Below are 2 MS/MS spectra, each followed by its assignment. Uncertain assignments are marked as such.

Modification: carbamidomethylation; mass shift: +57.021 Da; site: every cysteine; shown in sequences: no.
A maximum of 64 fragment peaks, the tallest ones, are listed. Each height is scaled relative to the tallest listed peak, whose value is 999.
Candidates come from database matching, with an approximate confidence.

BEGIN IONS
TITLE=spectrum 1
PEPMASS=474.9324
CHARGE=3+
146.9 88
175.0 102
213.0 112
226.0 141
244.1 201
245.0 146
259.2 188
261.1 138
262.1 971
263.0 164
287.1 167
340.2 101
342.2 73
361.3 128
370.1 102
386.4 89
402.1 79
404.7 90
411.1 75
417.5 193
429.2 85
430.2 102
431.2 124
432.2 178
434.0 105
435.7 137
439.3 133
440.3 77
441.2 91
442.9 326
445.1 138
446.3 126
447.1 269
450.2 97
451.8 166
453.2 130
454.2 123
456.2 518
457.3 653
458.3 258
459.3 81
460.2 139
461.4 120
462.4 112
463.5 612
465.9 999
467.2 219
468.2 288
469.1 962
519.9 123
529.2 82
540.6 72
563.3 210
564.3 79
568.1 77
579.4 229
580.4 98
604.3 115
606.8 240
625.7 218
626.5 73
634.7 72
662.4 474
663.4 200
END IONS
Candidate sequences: no confident match

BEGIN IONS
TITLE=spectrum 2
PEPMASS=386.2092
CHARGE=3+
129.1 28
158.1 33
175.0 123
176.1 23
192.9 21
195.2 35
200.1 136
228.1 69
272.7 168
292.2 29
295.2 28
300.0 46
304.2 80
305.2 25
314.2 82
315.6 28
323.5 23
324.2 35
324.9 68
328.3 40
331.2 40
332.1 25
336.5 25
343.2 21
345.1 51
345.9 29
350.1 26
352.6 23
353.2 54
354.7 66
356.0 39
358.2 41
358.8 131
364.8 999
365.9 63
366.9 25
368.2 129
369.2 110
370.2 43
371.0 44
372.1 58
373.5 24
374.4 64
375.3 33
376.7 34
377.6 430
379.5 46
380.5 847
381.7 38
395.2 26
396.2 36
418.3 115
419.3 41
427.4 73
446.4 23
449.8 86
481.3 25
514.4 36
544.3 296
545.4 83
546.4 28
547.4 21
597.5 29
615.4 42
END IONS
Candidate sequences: unassigned

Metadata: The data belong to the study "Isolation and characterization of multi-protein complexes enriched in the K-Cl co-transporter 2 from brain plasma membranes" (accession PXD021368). organism=Mus musculus. Experimental condition: material: forebrain plasma membrane. Tandem mass spectra were obtained on LTQ Orbitrap Velos. Expect fragment mass errors of up to 0.5 m/z.